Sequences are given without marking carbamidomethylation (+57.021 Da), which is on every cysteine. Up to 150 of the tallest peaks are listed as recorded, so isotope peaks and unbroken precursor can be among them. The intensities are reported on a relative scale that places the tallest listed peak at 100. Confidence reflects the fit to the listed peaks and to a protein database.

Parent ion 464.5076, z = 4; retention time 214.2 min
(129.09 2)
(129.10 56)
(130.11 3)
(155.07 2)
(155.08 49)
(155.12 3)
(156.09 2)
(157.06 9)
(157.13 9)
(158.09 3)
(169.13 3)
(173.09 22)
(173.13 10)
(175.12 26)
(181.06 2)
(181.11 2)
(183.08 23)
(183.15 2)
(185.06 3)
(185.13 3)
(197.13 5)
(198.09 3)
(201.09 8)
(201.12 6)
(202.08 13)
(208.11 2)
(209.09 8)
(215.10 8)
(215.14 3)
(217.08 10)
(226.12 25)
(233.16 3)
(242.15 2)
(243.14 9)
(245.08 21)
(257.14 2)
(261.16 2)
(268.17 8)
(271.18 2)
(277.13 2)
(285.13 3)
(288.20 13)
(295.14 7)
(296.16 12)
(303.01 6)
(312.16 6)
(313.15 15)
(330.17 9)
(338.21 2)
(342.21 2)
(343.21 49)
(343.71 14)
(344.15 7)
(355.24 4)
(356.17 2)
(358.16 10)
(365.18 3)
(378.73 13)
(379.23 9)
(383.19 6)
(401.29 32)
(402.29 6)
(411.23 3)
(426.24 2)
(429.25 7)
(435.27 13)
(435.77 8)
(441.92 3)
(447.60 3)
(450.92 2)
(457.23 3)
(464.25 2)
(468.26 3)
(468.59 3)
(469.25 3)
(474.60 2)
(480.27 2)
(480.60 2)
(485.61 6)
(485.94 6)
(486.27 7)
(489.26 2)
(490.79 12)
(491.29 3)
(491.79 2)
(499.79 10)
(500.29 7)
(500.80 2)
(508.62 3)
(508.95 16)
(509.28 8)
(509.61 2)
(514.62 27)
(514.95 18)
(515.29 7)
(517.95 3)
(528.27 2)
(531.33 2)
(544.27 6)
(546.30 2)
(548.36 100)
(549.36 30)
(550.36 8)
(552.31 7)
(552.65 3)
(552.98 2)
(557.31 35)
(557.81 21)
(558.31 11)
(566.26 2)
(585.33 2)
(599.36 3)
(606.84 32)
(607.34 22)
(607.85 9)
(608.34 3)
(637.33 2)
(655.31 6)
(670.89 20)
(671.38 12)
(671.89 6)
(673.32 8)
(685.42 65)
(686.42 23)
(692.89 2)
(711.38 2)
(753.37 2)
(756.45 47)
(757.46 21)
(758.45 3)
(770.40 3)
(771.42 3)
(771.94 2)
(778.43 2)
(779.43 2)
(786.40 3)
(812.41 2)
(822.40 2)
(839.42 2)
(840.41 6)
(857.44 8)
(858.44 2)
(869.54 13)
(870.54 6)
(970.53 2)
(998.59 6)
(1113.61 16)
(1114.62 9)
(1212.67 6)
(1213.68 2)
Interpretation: EALSNKVDELAHFLLR (0.99)
Chemical formula: C83H135N23O25; Monoisotopic mass: 1853.9999 Da; Precursor error: +0.7 ppm; Share of listed intensity explained: 74%; From protein: Melanoma-associated antigen 4 (MAGEA4, P43358); Protein's organism: Homo sapiens; Observed mass: 1854.001 Da
Annotation:
  548.36 y4
  685.42 y5
  343.21 y5^2
  756.45 y6
  557.31 y9^2
  606.84 y10^2
  401.29 y3
  549.36 y4 isotope
  514.62 y13^3
  175.12 y1
  183.08 b2-H2O
  686.42 y5 isotope
  173.09 a2
  607.34 y10^2 isotope
  557.81 y9^2 isotope
  757.46 y6 isotope
  245.08 int DE
  670.89 y11^2
  514.95 y13^3 isotope
  1113.61 y9
  343.71 y5^2 isotope
  869.54 y7
  378.73 y6^2
  288.20 y2
  202.08 int SN
  435.27 y7^2
  490.79 y8-H2O^2
  296.16 b3-H2O
  558.31 y9^2 2nd isotope
  358.16 int DEL
  173.13 int LS-CO
  499.79 y8^2
  217.08 int DE-CO
  1114.62 y9 isotope
  157.13 int AL-CO
  243.14 int NK
  379.23 y6^2 isotope
  330.17 int SNK
  607.85 y10^2 2nd isotope
  857.44 b8
  550.36 y4 2nd isotope
  435.77 y7^2 isotope
  215.10 int VD
  201.09 b2
  486.27 y12^3 2nd isotope
  552.31 y14^3
  515.29 y13^3 2nd isotope
  500.29 y8^2 isotope
  344.15 int VDE
  429.25 int SNKV
  998.59 y8
  840.41 b8-NH3
  201.12 int LS
  383.19 b4-H2O
  870.54 y7 isotope
  485.94 y12^3 isotope
  312.16 int SNK-H2O
  485.61 y12^3
  402.29 y3 isotope
  1212.67 y10
  457.23 int VDEL
  552.65 y14^3 isotope
  233.16 int FL-CO
  447.60 y11^3
  491.29 y8-H2O^2 isotope
  158.09 y1-NH3
  185.13 int AL
  771.42 y13^2
  285.13 int HF
  271.18 y2-NH3
  858.44 b8 isotope
  500.80 y8^2 2nd isotope
  531.33 y4-NH3
  839.42 b8-H2O
  491.79 y8-H2O^2 2nd isotope
  1213.68 y10 isotope
  261.16 int FL
  356.17 int AHF
  257.14 int HF-CO
  342.21 int NKV

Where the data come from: Sample organism: Homo sapiens. The sample: material: high-grade serous ovarian tumour tissue; clinical group: high-grade serous ovarian cancer. Protein digestion was performed with trypsin. The data were collected using HCD fragmentation.